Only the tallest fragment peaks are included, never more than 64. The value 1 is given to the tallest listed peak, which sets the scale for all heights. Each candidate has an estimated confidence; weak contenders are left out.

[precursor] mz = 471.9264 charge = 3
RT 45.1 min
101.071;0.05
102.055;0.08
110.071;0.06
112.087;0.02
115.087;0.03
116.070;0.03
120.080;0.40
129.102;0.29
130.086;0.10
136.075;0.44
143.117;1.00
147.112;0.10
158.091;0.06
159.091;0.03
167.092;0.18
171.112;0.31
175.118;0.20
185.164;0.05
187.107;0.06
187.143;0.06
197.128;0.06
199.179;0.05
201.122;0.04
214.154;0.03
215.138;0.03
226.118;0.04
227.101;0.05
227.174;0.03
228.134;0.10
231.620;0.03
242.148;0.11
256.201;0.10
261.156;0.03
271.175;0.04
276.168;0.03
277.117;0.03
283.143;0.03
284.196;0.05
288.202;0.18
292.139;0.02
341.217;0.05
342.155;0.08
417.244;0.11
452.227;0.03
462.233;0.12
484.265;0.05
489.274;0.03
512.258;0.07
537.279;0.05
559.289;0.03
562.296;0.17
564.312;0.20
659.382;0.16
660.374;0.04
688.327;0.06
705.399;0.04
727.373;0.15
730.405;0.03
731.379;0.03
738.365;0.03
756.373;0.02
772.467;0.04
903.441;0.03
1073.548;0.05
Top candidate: GIAVGIFH[Carbamidomethyl]PGFNK, good, 90%
PTMs: carbamidomethylation on H8 | Calculated monoisotopic mass: 1412.7565 Da | Precursor error: +0.6 ppm | Matched intensity: 50% | Bonds covered: 8 of 12 | From protein: Short-chain dehydrogenase (PTTT1_LOCUS43901, A0A8J9SCX4) | Observed mass: 1412.757 Da | Residues the ladder does not order: G1-I2, G5-I6, P9-F11
Marked peaks: 110.071 immonium H, 120.080 immonium F, 129.102 y1-H2O, 130.086 y1-NH3, 143.117 a2, 147.112 y1, 171.112 b2, 214.154 a3, 228.134 AVG internal, 242.148 b3, 261.156 y2, 284.196 IAV internal, 292.139 H[Carbamidomethyl]P internal, 341.217 b4, 342.155 FH[Carbamidomethyl] internal, 452.227 y7^2, 512.258 GIFH[Carbamidomethyl] internal, 537.279 y9^2, 562.296 y5, 756.373 y6, 903.441 y7, 1073.548 y9

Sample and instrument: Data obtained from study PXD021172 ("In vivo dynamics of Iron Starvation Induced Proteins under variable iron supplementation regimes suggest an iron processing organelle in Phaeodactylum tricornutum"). Taxonomy: Phaeodactylum tricornutum. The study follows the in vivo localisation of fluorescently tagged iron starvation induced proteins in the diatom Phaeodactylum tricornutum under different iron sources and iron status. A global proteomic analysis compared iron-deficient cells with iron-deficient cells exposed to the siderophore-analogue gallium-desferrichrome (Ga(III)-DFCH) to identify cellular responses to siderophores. Sample details: material: cells. Digestion was done with trypsin. The measurements were made on Q Exactive Plus.